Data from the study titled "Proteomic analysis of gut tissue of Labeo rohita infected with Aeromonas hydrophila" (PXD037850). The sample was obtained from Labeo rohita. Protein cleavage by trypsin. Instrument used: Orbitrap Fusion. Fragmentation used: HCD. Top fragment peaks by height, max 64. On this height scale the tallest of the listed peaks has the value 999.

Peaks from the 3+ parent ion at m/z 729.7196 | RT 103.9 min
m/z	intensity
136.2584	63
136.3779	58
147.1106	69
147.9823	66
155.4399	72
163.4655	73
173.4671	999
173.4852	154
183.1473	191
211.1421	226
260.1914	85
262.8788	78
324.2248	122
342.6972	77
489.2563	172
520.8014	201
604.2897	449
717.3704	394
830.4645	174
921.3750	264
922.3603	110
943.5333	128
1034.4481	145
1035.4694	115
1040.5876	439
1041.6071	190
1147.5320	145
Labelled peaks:
mz,ion
147.1106,y1 +K
260.1914,y2 +L
489.2563,y5 +GGD
604.2897,y6 +N(deam)
717.3704,y7 +L
830.4645,y8 +L
943.5333,y9 +L
1040.5876,y10 +P
520.8014,y10^2+
921.3750,b8
1034.4481,b9 +I
1147.5320,b10 +L
183.1473,LP-CO internal
211.1421,LP internal
324.2248,ILP internal
Leading candidate: SGTTWMQEILPLLLN(deam)GGDLK - probable, 90%
Calculated monoisotopic mass: 2186.1293 Da; Matched intensity: 61%; Bonds covered: 10 of 19; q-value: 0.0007; Neutral mass: 2186.137 Da